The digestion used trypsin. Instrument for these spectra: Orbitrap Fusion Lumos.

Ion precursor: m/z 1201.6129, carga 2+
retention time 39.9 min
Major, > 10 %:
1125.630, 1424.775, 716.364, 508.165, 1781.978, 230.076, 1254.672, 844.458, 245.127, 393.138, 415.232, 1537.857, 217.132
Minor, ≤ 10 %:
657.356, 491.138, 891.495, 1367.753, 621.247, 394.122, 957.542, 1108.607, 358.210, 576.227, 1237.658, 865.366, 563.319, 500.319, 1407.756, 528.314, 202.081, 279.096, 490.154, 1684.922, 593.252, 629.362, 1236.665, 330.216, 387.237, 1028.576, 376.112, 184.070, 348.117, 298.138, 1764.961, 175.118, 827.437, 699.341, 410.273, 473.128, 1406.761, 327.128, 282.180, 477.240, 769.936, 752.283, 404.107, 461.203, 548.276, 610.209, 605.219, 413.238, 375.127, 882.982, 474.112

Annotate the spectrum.
1125.63 y11; 1424.78 y14; 716.36 y7; 508.17 b4; 1781.98 y17; 230.08 b2; 1254.67 y12; 844.46 y8; 245.13 PF internal; 393.14 b3; 415.23 PFIG internal; 1537.86 y15; 217.13 PF-CO internal; 657.36 PFIGIE internal; 491.14 b4-NH3; 891.50 y17^2; 1367.75 y13; 621.25 b5; 394.12 DYD internal; 957.54 y9; 1108.61 y11-NH3; 358.21 IPF internal; 865.37 b7; 563.32 y11^2; 1407.76 y14-NH3; 528.31 PFIGI internal; 202.08 a2; 279.10 DY internal; 490.15 b4-H2O; 1684.92 y16; 593.25 a5; 1236.67 y12-H2O; 1028.58 y10; 376.11 b3-NH3; 298.14 EPA internal; 1764.96 y17-NH3; 175.12 y1; 827.44 y8-NH3; 699.34 y7-NH3; 410.27 PAIK internal; 1406.76 y14-H2O; 282.18 PAI internal; 477.24 y4; 548.28 y5; 413.24 IGIE internal; 375.13 b3-H2O; 882.98 y17-NH3^2

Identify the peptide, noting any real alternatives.
NDYDIPFIGIEPAIKPAATNSR, high, 99%

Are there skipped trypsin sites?
No missed sites.